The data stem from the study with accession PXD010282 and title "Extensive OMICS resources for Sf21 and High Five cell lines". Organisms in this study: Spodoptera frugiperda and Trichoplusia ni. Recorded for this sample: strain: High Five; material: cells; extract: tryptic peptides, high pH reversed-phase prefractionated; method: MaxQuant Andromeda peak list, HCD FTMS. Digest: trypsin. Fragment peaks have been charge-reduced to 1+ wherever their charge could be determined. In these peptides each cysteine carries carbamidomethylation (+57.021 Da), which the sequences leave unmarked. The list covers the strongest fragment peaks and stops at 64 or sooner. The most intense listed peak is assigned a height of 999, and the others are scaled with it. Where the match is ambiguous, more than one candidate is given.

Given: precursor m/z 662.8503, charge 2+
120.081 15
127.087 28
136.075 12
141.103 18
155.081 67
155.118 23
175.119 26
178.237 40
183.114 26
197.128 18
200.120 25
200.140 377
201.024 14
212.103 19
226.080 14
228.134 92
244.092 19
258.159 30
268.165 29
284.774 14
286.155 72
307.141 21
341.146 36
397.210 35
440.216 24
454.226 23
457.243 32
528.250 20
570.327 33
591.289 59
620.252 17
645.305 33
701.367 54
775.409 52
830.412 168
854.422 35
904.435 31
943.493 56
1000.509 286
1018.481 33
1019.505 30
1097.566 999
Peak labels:
  1097.566 y10
  200.140 a2
  1000.509 y9
  830.412 y7
  228.134 b2
  155.081 int(PG)
  943.493 y8
  701.367 y6
  397.210 int(PGIE)
  570.327 y5
  457.243 y4
  268.165 int(IPG)
  127.087 int(PG-CO)
  440.216 y4-NH3
  528.250 int(PGIEM)
Plausible peptides: {"NIPGIEMLNVD(-h2o)K": "85%"}
Mods: dehydration on D11; Formula: C58H97N15O18S; Matched intensity: 75%; From protein: 60S ribosomal protein L4 (LOC113508986, A0A7E5X5U8); Residues: 226-237; Organism: Trichoplusia ni; Observed mass: 1323.686 Da